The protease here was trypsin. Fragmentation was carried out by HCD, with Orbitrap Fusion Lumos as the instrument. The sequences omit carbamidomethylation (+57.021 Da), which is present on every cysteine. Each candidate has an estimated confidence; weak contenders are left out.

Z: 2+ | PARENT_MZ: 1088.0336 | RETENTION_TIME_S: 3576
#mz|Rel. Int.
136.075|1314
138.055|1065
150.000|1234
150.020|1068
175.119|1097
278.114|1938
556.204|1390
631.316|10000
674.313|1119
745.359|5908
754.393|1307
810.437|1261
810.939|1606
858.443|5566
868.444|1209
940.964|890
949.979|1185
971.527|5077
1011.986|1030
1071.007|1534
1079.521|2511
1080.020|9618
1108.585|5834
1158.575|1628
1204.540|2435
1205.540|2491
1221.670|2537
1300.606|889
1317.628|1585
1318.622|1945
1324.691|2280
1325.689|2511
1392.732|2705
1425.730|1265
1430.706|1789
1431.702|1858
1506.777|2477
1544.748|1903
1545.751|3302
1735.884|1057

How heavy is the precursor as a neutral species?
Computed: 2174.053 Da. Method: (m/z − 1.00728) × 2.

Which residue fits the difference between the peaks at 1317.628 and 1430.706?
The spacing comes out at 113.078. That corresponds to leucine or isoleucine (L/I), residue mass 113.084.

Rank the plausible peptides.
YNYDLNGNLHLLNPSNSAR
Est. probability: 0.99

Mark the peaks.
631.316 (y6), 745.359 (y7), 1108.585 (y10), 858.443 (y8), 971.527 (y9), 1545.751 (b13 isotope), 1392.732 (y13), 1221.670 (y11), 1079.521 (precursor-NH3++), 1205.540 (b10 isotope), 1506.777 (y14), 1204.540 (b10), 1318.622 (b11 isotope), 278.114 (b2), 1544.748 (b13), 1431.702 (b12 isotope), 1430.706 (b12), 810.939 (y15++ isotope), 1317.628 (b11), 556.204 (b4), 136.075 (immonium Y), 810.437 (y15++), 175.119 (y1), 940.964 (y17-NH3++), 1300.606 (b11-NH3)

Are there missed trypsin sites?
There are none.

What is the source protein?
Teneurin-3 (TENM3, Q9P273), residues 2151 to 2169.

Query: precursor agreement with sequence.
Theoretical m/z 1088.0325; mass error +1.0 ppm.